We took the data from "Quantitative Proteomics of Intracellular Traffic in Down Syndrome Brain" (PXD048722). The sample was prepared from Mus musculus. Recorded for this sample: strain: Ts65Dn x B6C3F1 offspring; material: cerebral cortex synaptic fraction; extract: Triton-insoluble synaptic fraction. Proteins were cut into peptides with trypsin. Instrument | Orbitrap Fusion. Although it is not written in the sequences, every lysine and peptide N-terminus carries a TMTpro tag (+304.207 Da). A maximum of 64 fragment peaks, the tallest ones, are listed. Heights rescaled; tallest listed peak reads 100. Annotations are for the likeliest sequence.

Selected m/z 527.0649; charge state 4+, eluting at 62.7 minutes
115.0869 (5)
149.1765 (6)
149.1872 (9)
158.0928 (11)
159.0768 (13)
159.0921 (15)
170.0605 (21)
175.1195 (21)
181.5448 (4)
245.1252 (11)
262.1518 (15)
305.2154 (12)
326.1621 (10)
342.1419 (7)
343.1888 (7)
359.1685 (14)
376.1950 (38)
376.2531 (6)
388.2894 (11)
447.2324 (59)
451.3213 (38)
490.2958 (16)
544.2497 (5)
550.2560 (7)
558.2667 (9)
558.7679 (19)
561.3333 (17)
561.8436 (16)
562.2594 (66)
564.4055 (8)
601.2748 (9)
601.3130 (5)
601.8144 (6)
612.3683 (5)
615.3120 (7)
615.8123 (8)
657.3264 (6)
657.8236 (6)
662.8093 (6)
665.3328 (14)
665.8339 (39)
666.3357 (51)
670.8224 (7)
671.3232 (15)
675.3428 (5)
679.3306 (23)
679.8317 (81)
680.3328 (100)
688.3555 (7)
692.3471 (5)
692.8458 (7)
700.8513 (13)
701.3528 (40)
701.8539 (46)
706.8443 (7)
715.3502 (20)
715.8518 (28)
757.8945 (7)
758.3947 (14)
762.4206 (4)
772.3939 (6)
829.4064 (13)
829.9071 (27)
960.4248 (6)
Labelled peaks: {"y1 +K": 451.3213, "y2 +I": 564.4055, "b1 +A": 376.2531, "b2 +N": 490.2958, "b3 +A": 561.3333, "b5 2+ +EK": 561.8436, "b6 2+ +T": 612.3683, "b10-H2O 2+": 762.4206, "whole tag": 305.2154}
Proposed peptide: ANAEKTSGSSIK
Confidence: 90%
Alternative assignments: none
Mods: only the fixed ones; Formula: C72[13C]21H160N18[15N]6O29; Error: -0.2 ppm; Explained intensity: 11%; Bond coverage: 7 of 11; Protein's organism: Mus musculus; Residues the ladder does not order: E4-K5, S7-S10